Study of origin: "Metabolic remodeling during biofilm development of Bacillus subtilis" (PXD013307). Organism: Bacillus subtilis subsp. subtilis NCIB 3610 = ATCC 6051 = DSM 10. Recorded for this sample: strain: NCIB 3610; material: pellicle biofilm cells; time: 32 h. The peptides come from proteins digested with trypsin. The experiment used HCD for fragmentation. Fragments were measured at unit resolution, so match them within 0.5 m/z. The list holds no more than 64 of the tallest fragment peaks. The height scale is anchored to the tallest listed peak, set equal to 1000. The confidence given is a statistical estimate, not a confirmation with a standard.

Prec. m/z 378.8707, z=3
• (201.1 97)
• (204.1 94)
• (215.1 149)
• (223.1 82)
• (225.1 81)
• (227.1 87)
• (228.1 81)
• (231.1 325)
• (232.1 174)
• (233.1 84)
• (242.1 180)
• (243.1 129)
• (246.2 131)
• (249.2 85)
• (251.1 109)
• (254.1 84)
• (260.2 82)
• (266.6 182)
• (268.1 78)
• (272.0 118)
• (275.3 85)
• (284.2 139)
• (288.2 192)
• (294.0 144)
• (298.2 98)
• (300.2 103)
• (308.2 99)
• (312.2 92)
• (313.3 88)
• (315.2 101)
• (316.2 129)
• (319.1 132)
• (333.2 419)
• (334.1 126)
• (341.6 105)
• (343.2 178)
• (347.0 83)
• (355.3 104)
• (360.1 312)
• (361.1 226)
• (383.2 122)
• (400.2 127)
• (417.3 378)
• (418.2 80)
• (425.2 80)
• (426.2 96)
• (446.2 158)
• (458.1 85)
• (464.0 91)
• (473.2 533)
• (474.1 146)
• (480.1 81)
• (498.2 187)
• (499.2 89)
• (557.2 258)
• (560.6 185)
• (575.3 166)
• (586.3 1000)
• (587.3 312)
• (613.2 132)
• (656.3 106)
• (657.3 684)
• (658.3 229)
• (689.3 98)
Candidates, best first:
  KLTGC[Carbamidomethyl]EIWK: 0.98
Modifications: carbamidomethylation on C5; Calculated mass: 1133.5903 Da; Precursor error: -0.0 ppm; Matched intensity: 16%; Backbone bonds with an ion: 6 of 8; Protein: N-(5'-phosphoribosyl)anthranilate isomerase (trpF, P20167); Precursor neutral mass: 1133.590 Da
Fragment ions:
y2 +WK 333.2
y3 +I 446.2
y4 +E 575.3
y4²⁺ 288.2
b2 +KL 242.1
b3 +T 343.2
b4 +G 400.2
b6 +C[Carbamidomethyl]E 689.3
y2-NH3 316.2
a3 or y2-H2O 315.2